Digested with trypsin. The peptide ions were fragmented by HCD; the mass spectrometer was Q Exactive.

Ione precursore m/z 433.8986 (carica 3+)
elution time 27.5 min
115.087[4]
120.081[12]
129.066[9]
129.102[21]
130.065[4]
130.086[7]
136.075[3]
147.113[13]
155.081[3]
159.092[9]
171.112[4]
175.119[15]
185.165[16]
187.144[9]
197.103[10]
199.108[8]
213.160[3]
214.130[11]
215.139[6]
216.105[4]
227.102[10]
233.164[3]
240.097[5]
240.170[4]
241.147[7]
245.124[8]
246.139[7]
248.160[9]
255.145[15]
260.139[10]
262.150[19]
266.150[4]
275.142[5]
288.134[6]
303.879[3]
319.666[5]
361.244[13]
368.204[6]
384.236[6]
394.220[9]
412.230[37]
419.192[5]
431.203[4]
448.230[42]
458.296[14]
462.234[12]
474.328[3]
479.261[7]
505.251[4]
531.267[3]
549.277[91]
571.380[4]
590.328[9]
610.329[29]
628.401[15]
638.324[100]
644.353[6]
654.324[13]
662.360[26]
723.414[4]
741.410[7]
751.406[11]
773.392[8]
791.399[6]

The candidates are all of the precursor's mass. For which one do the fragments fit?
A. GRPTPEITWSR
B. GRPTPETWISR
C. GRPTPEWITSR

A. Number of matched b and y ions: 13 for A, 9 for B and 9 for C.

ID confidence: near certain
Ions assigned: b_6 = 638.324 | y_4 = 549.277 | y_3 = 448.230 | b_4 = 412.230 | a_6 = 610.329 | y_5 = 662.360 | y_2 = 262.150 | b_5²⁺ = 255.145 | y_1 = 175.119 | b_2 = 214.130 | b_7 = 751.406 | internal PE = 227.102 | b_2-NH3 = 197.103 | internal TW-CO = 260.139 | Imm-W = 159.092 | b_4-H2O = 394.220 | internal IT-CO = 187.144 | y_2-NH3 = 245.124 | y_6-H2O = 773.392 | internal PT = 199.108 | b_5-H2O²⁺ = 246.139 | y_5-H2O = 644.353 | y_6 = 791.399 | internal TW = 288.134 | internal IT = 215.139 | a_4 = 384.236 | y_4²⁺ = 275.142 | b_6²⁺ = 319.666 | y_3-NH3 = 431.203 | internal PT-CO = 171.112 | y_3-NH3²⁺ = 216.105 | a_7 = 723.414 | y_4-H2O = 531.267